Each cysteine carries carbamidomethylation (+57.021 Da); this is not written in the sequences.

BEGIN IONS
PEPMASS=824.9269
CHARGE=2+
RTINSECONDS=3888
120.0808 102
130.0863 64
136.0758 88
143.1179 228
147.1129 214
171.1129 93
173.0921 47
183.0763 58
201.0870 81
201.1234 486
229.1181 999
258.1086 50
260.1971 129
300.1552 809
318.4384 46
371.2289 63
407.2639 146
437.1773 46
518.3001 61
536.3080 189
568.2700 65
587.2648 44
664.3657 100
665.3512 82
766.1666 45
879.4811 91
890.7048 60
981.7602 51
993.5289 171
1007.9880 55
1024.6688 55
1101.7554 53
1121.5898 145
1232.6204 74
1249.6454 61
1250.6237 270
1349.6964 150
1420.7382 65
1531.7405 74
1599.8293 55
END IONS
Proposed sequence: VEAVEQNTLQ[+0.9840]EFLK [good, 95%]
Modifications: deamidation on Q10
Elemental formula: C73H117N17O26
Theoretical neutral mass: 1647.8356 Da
Bonds covered: 11 of 13
Species: Homo sapiens
Neutral mass: 1647.839 Da
Residues the ladder does not order: V1-E2, T8-L9
Peak identities:
| m/z | ion |
|---|---|
| 229.1181 | b2 |
| 300.1552 | b3 |
| 201.1234 | a2 |
| 1250.6237 | y10 |
| 143.1179 | int. AV-CO |
| 147.1129 | y1 |
| 536.3080 | y4 |
| 993.5289 | y8 |
| 1349.6964 | y11 |
| 407.2639 | y3 |
| 1121.5898 | y9 |
| 260.1971 | y2 |
| 120.0808 | F immonium |
| 171.1129 | int. AV |
| 879.4811 | y7 |
| 665.3512 | y5 |
| 201.0870 | int. EA |
| 1232.6204 | y10-H2O |
| 1420.7382 | y12 |
| 130.0863 | y1-NH3 |
| 518.3001 | y4-H2O |
| 183.0763 | int. EA-H2O |
| 258.1086 | int. EQ |
| 173.0921 | int. EA-CO |

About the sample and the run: Taxonomy: Homo sapiens. Conditions of this sample: clinical group: histologically normal; time: adult; material: esophagus; extract: basic reversed-phase peptide fractionation; method: basic reversed-phase fractionation, LTQ Orbitrap Elite; fraction: 10. Tandem mass spectra were obtained by HCD.